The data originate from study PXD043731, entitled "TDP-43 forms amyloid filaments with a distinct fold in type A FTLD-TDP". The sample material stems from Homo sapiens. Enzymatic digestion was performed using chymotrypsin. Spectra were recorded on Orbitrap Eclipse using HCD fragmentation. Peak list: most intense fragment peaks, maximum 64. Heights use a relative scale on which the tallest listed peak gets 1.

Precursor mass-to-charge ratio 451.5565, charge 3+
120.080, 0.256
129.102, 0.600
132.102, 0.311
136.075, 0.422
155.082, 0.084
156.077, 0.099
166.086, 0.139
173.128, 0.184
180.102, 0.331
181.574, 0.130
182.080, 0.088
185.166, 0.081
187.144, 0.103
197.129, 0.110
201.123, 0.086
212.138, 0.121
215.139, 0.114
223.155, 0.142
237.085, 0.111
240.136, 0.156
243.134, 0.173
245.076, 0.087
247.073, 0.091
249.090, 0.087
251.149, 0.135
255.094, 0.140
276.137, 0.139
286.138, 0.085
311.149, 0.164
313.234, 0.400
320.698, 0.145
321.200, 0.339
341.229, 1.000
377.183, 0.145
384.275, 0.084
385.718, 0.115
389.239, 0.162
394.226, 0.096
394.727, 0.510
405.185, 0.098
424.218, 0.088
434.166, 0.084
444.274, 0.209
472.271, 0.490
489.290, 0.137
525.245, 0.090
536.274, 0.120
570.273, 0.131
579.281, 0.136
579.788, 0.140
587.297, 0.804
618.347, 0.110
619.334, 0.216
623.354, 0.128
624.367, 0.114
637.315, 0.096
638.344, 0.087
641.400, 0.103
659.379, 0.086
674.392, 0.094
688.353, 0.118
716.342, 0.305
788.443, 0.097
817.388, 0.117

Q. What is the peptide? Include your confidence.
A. RALMDETM[Oxidation]KEL [0.99]

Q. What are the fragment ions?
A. 341.229 b(3)+ | 587.297 b(5)+ | 472.271 b(4)+ | 313.234 a(3)+ | 132.102 y(1)+ | 716.342 b(6)+ | 444.274 a(4)+ | 243.134 y(2)-H2O+ | 389.239 y(3)+ | 377.183 int(TM[Oxidation]K) | 570.273 b(5)-NH3+ | 536.274 y(4)+ | 817.388 b(7)+

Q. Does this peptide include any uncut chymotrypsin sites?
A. 1: after L3.